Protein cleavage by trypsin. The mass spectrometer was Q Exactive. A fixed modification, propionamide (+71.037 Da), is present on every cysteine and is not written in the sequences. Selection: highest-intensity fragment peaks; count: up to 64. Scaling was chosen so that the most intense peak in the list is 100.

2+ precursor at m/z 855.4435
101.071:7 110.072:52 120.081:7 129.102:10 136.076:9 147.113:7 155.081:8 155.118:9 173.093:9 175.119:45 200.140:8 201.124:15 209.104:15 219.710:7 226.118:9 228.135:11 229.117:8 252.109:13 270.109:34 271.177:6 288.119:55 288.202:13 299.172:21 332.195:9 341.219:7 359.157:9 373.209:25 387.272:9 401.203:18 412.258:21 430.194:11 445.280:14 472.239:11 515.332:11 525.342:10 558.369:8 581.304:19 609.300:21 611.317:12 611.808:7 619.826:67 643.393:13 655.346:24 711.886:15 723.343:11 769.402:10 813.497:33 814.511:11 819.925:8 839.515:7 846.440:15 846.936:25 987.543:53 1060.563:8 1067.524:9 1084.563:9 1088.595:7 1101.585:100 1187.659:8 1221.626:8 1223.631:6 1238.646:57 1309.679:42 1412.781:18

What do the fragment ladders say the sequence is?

The precursor, m/z 855.4435 with charge state 2+, has neutral mass 1708.872 Da.

The y ladder begins at 19.018 (water plus a proton) and is read from the C-terminus:
y1 175.119: +156.101 = R
y2 288.202: +113.083 = L/I
y3 387.272: +99.070 = V
y4 515.332: +128.060 = Q
y5 643.393: +128.061 = Q
y7 813.497: +170.104 = tentatively A + V, or G + L/I, order unknown
y8 987.543: +174.046 = C(+71.04)
y9 1101.585: +114.042 = N
y10 1238.646: +137.061 = H
y11 1309.679: +71.033 = A
The whole peptide (MH+) lies 400.20 above the last y ion, matching an unread stretch

In the b series, reading runs from the N-terminus and begins at a proton (1.007):
b2 173.093: +172.086 = tentatively A + T, order unknown
b3 288.119: +115.026 = D
b4 401.203: +113.084 = L/I
b5 472.239: +71.036 = A
b6 609.300: +137.061 = H
b7 723.343: +114.043 = N

These singly charged ions give only part of the sequence: <172.086>DLAHNC<170.104>QQVLR. Leu and Ile weigh the same, so both are written L.

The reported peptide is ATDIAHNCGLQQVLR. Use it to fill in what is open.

AT weighs 172.085, for the gap of 172.086.
GL weighs 170.106, for the gap of 170.104.
Its calculated mass is 1708.868 Da, and the precursor gives 1708.872.

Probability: 99%
Assigned peaks: y1 at 175.119, y2 at 288.202, y3 at 387.272, y4 at 515.332, y5 at 643.393, y7 at 813.497, y8 at 987.543, y9 at 1101.585, y10 at 1238.646, y10++ at 619.826, y11 at 1309.679, y11++ at 655.346, y12++ at 711.886, y13++ at 769.402, y14++ at 819.925, b2 at 173.093, b3 at 288.119, b4 at 401.203, b5 at 472.239, b6 at 609.300, b7 at 723.343, y2-NH3 at 271.177, y9-NH3 at 1084.563, y10-NH3 at 1221.626, y10-NH3++ at 611.317, b2-H2O at 155.081, b3-H2O at 270.109, a4 at 373.209, a6 at 581.304, precursor-H2O++ at 846.440, precursor-NH3++ at 846.936, QV-CO internal at 200.140, DI-CO internal at 201.124, AH internal at 209.104, QV internal at 228.135, DI internal at 229.117, HN internal at 252.109, GLQ internal at 299.172, QVL internal at 341.219, immonium Q at 101.071, immonium H at 110.072